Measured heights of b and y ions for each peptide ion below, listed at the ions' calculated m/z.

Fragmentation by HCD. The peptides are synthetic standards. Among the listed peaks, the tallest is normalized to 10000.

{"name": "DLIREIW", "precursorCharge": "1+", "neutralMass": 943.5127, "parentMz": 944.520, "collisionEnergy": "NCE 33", "peaks": [[205.097, 800, "y1"], [229.118, 2000, "b2"], [342.202, 1500, "b3"], [498.303, 2300, "b4"], [603.325, 900, "y4"], [627.346, 3301, "b5"], [716.409, 800, "y5"], [740.430, 2800, "b6"], [829.493, 10000, "y6"]]}

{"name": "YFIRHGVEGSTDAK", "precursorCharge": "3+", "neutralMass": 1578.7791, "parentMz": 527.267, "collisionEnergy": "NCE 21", "peaks": [[218.150, 3999, "y2"], [437.240, 1000, "b7++"], [521.257, 1000, "y5"], [635.331, 3000, "y12++"], [681.826, 10000, "b12++"], [707.321, 1000, "y7"]]}

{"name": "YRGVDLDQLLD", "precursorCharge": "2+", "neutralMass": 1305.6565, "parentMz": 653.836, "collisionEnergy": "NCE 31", "peaks": [[247.129, 2600, "y2"], [320.172, 200, "b2"], [352.690, 200, "b6++"], [360.213, 100, "y3"], [410.203, 1801, "b7++"], [474.233, 1700, "b8++"], [476.262, 400, "b4"], [530.775, 600, "b9++"], [591.289, 1801, "b5"], [704.373, 1500, "b6"], [819.400, 3899, "b7"], [947.458, 10000, "b8"], [1060.542, 7100, "b9"]]}

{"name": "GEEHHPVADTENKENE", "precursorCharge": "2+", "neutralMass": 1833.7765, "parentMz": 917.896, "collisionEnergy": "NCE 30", "peaks": [[187.071, 192, "b2"], [262.103, 577, "y2"], [453.173, 4038, "b4"], [519.241, 1538, "y4"], [590.232, 10000, "b5"], [601.757, 385, "b11++"], [633.284, 1538, "y5"], [691.813, 769, "y12++"], [722.826, 1154, "b13++"], [760.342, 577, "y13++"], [786.353, 1538, "b7"], [787.348, 4038, "b14++"], [824.864, 385, "y14++"], [844.369, 1923, "b15++"], [857.390, 961, "b8"], [863.374, 1538, "y7"], [972.417, 1923, "b9"], [1049.438, 961, "y9"], [1148.507, 385, "y10"], [1202.507, 1154, "b11"], [1245.559, 5771, "y11"], [1316.550, 1346, "b12"], [1382.618, 769, "y12"]]}